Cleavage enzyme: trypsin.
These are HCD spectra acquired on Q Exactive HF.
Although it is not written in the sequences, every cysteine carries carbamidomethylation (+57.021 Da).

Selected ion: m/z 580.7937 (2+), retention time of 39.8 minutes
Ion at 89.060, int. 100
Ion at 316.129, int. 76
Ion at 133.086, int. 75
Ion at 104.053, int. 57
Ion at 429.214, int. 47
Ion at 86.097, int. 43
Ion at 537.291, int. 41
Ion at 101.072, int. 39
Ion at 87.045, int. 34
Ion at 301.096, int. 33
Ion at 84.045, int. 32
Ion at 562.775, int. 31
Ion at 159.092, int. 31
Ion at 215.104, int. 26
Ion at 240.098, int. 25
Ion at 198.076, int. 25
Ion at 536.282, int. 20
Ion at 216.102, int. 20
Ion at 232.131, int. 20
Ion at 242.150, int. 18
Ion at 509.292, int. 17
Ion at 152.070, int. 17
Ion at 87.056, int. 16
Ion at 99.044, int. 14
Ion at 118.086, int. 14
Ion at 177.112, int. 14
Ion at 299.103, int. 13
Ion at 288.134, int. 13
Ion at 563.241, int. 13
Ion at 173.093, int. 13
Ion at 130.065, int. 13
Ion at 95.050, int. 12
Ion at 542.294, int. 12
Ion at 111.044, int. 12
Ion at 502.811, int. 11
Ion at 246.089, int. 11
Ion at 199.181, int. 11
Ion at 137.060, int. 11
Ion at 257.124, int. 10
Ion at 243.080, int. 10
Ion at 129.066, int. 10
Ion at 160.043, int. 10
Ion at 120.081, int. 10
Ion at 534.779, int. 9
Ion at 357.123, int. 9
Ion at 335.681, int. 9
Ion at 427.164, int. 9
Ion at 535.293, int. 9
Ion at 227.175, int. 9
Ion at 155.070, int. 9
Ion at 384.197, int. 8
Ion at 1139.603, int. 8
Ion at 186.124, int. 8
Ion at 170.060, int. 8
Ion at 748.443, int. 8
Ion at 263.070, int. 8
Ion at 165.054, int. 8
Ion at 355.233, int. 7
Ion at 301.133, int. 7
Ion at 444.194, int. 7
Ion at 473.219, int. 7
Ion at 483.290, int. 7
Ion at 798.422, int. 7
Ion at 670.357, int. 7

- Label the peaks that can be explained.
  118.086 is y1 +V | 232.131 is y2 +N | 316.129 is b2 +WE | 429.214 is b3 +L | 542.294 is b4 +L | 670.357 is b5 +Q | 798.422 is b6 +Q | 215.104 is y2-NH3 | 473.219 is y4-H2O | 288.134 is a2 | 355.233 is internal LLQ | 483.290 is internal LLQQ | 84.045 is imm(E-H2O) | 86.097 is imm(L/I) | 87.056 is imm(N) | 101.072 is imm(Q) | 104.053 is imm(M) | 159.092 is imm(W)

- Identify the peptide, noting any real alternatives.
  WELLQQMNV (high)

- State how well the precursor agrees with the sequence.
  Theoretical m/z = 580.7921, thus error = +2.8 ppm.

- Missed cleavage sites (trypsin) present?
  No missed cleavages.

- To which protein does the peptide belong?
  Keratin, type II cytoskeletal 2 epidermal (KRT2, P35908, Homo sapiens), residues 210 to 218.

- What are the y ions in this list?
  y1 and y2.